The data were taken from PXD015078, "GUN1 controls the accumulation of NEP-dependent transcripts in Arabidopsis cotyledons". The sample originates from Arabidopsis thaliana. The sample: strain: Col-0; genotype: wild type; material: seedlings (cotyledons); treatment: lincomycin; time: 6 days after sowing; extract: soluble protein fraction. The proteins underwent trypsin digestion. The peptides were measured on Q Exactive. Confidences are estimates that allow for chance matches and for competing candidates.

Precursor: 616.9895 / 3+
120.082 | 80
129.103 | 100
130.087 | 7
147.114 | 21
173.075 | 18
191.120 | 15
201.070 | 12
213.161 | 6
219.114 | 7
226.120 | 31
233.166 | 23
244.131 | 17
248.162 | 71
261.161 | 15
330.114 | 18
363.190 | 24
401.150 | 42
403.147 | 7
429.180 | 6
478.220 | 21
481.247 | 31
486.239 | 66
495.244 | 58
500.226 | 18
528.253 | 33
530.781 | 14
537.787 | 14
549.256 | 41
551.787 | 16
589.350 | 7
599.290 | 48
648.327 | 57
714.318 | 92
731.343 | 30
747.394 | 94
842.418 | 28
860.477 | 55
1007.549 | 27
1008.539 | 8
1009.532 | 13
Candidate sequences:
1. M(+15.99)VE(-18.01)AVADKFIVVADDTK | moderate, 70%
2. M(+15.99)VEAVAD(-18.01)KFIVVADDTK | very weak, 15%
3. anything else | very weak, 15%
Observed mass: 1847.947 Da
Peak assignments (first sequence): 120.08 -> F immonium; 129.10 -> y1-H2O; 130.09 -> y1-NH3; 147.11 -> y1; 213.16 -> internal IV; 233.17 -> internal FI-CO; 244.13 -> internal DK; 248.16 -> y2; 261.16 -> internal FI; 363.19 -> y3; 403.15 -> internal ADDT; 429.18 -> b4; 478.22 -> y4; 486.24 -> b9-H2O 2+; 495.24 -> b9 2+; 528.25 -> b5; 549.26 -> y5; 551.79 -> b10 2+; 599.29 -> b6; 648.33 -> y6; 714.32 -> b7; 747.39 -> y7; 842.42 -> b8; 860.48 -> y8; 1007.55 -> y9